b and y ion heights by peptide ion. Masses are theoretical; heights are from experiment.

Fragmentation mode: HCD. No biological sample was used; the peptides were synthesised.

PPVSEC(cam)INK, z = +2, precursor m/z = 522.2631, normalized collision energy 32
```
#1 946.466 [73] y8
#2 897.413 [18] b8
#3 849.413 [29] y7
#4 783.371 [23] b7
#5 750.345 [43] y6
#6 670.286 [29] b6
#7 534.270 [10] y4
#8 510.256 [16] b5
#9 473.737 [100] y8^2
#10 294.181 [9] b3
#11 261.156 [26] y2
#12 147.113 [39] y1
```

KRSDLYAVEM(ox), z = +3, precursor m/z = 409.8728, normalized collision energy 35
```
#1 933.515 [4] b8
#2 834.447 [30] b7
#3 763.410 [8] b6
#4 600.346 [9] b5
#5 531.783 [1] b9^2
#6 487.262 [17] b4
#7 467.261 [5] b8^2
#8 465.201 [1] y4
#9 417.727 [26] b7^2
#10 394.164 [1] y3
#11 382.208 [11] b6^2
#12 372.235 [2] b3
#13 300.677 [4] b5^2
#14 295.096 [4] y2
#15 285.203 [2] b2
#16 244.135 [14] b4^2
#17 186.621 [1] b3^2
#18 166.053 [100] y1
```

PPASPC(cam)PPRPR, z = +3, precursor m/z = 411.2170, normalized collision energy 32
```
#1 966.494 [3] y8
#2 879.462 [7] y7
#3 622.378 [14] y5
#4 567.795 [79] y10^2
#5 519.269 [56] y9^2
#6 483.751 [45] y8^2
#7 450.235 [3] b5
#8 440.235 [37] y7^2
#9 391.708 [4] y6^2
#10 353.182 [3] b4
#11 311.693 [11] y5^2
#12 272.172 [7] y2
#13 214.640 [3] y3^2
#14 195.113 [4] b2
#15 175.119 [100] y1
```

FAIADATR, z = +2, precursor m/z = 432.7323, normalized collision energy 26
```
#1 717.389 [29] y7
#2 646.352 [100] y6
#3 533.268 [98] y5
#4 518.261 [1] b5
#5 462.231 [35] y4
#6 403.234 [1] b4
#7 359.198 [1] y7^2
#8 347.204 [18] y3
#9 332.197 [8] b3
#10 323.680 [11] y6^2
#11 276.167 [1] y2
#12 219.113 [51] b2
#13 175.119 [3] y1
```

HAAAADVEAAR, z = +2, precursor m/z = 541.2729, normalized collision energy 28
```
#1 944.480 [17] y10
#2 907.427 [1] b10
#3 873.442 [37] y9
#4 836.390 [1] b9
#5 802.405 [10] y8
#6 765.353 [1] b8
#7 731.368 [6] y7
#8 660.331 [4] y6
#9 636.310 [1] b7
#10 545.304 [9] y5
#11 537.242 [5] b6
#12 454.217 [1] b10^2
#13 446.236 [2] y4
#14 437.225 [1] y9^2
#15 422.215 [3] b5
#16 418.698 [1] b9^2
#17 401.706 [1] y8^2
#18 383.180 [1] b8^2
#19 351.178 [10] b4
#20 318.659 [1] b7^2
#21 317.193 [5] y3
#22 280.140 [15] b3
#23 246.156 [1] y2
#24 209.103 [100] b2
#25 175.119 [4] y1
```

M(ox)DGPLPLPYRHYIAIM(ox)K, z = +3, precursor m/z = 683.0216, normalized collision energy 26
```
#1 950.511 [14] y16^2
#2 892.998 [42] y15^2
#3 864.487 [40] y14^2
#4 820.916 [5] b14^2
#5 815.961 [5] y13^2
#6 759.419 [100] y12^2
#7 754.417 [4] y6
#8 728.856 [4] b12^2
#9 710.892 [2] y11^2
#10 654.350 [24] y10^2
#11 647.324 [9] b11^2
#12 591.353 [1] y5
#13 530.228 [10] b5
#14 478.269 [4] y4
#15 320.091 [14] b3
#16 294.148 [7] y2
#17 263.070 [34] b2
#18 147.113 [6] y1
```

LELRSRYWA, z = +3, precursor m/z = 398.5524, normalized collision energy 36
```
#1 682.331 [37] y5
#2 595.299 [8] y4
#3 540.783 [100] y8^2
#4 476.262 [88] y7^2
#5 419.720 [7] y6^2
#6 378.230 [11] b6^2
#7 276.134 [10] y2
#8 243.134 [9] b2
```

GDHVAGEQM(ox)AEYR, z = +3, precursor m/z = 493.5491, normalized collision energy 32
```
#1 794.343 [17] b8
#2 685.297 [27] y5
#3 666.284 [29] b7
#4 538.262 [100] y4
#5 537.242 [17] b6
#6 480.220 [19] b5
#7 471.193 [6] b9^2
#8 467.225 [52] y3
#9 409.183 [26] b4
#10 397.675 [6] b8^2
#11 343.152 [4] y5^2
#12 338.182 [37] y2
#13 333.646 [7] b7^2
#14 310.115 [36] b3
#15 175.119 [20] y1
```

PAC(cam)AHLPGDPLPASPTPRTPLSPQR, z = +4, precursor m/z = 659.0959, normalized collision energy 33
```
#1 1129.546 [4] b11
#2 1016.462 [2] b10
#3 992.534 [2] y19^2
#4 944.008 [1] y18^2
#5 919.409 [12] b9
#6 915.497 [1] y17^2
#7 857.984 [13] y16^2
#8 840.414 [1] b17^2
#9 809.457 [3] y15^2
#10 804.382 [1] b8
#11 752.915 [100] y14^2
#12 747.361 [1] b7
#13 745.406 [1] y21^3
#14 741.364 [1] b15^2
#15 704.389 [15] y13^2
#16 697.399 [1] y6
#17 668.870 [16] y12^2
#18 662.025 [2] y19^3
#19 650.308 [17] b6
#20 625.354 [12] y11^2
#21 613.803 [1] b12^2
#22 576.828 [1] y10^2
#23 565.277 [1] b11^2
#24 537.224 [8] b5
#25 526.304 [2] y9^2
#26 508.735 [7] b10^2
#27 502.279 [12] y14^3
#28 487.262 [1] y4
#29 460.208 [26] b9^2
#30 417.239 [1] y11^3
#31 402.695 [2] b8^2
#32 400.230 [1] y3
#33 400.165 [2] b4
#34 374.184 [1] b7^2
#35 329.128 [1] b3
#36 325.658 [1] b6^2
#37 269.116 [2] b5^2
#38 244.135 [1] y4^2
#39 175.119 [4] y1
#40 169.097 [7] b2
```

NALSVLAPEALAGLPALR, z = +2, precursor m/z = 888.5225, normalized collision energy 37
```
#1 1477.874 [14] y15
#2 1390.842 [9] y14
#3 1291.773 [31] y13
#4 1178.689 [35] y12
#5 1107.652 [100] y11
#6 966.525 [7] b10
#7 881.557 [14] y9
#8 697.436 [4] y7
#9 626.398 [9] y6
#10 456.293 [19] y4
#11 386.203 [9] b4
#12 299.171 [23] b3
#13 186.087 [17] b2
#14 175.119 [11] y1
```

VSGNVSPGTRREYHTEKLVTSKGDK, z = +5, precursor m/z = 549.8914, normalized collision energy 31
```
#1 847.488 [35] y8
#2 834.773 [44] y22^3
#3 796.759 [18] y21^3
#4 763.736 [33] y20^3
#5 734.404 [63] y7
#6 671.348 [26] b18^3
#7 635.336 [100] y6
#8 544.273 [27] b6
#9 534.288 [19] y5
#10 488.295 [13] y9^2
#11 424.248 [28] y8^2
#12 367.706 [21] y7^2
#13 358.172 [10] b4
#14 319.161 [20] y3
#15 187.108 [58] b2
#16 147.113 [21] y1
```